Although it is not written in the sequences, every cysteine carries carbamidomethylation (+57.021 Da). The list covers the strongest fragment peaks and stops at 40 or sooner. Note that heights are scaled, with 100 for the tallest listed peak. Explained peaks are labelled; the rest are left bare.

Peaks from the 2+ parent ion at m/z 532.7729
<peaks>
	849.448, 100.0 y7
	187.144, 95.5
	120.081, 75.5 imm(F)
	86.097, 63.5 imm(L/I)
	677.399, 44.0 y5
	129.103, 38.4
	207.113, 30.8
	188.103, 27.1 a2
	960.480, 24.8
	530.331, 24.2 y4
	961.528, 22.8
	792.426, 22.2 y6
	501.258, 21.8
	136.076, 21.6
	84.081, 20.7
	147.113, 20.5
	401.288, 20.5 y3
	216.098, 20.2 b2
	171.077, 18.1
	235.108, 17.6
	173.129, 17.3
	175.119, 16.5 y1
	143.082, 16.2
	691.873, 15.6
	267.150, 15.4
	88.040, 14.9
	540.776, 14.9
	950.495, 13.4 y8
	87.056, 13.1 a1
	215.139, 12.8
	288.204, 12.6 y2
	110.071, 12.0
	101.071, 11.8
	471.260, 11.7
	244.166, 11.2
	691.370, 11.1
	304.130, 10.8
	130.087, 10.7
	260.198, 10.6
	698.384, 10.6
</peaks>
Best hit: NTGN[Deamidated]FEIIR
Chance of being right: 0.99
Also possible: none
Modified residues: deamidation on N4
Calculated mass: 1063.5298 Da
Error: +1.3 ppm
Matched intensity: 46%
Measured neutral mass: 1063.531 Da
Stretches of unproven order: none

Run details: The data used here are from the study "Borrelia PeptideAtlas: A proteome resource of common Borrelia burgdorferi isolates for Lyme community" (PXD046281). Sample organism: Borreliella burgdorferi. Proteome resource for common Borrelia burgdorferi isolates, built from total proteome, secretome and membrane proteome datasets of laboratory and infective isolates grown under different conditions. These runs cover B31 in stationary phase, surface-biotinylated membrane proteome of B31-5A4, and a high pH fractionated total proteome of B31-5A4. Sample details: run type: fraction series; strain: B31-5A4; extract: total proteome, high pH reversed-phase fractionation; fraction: fraction 10.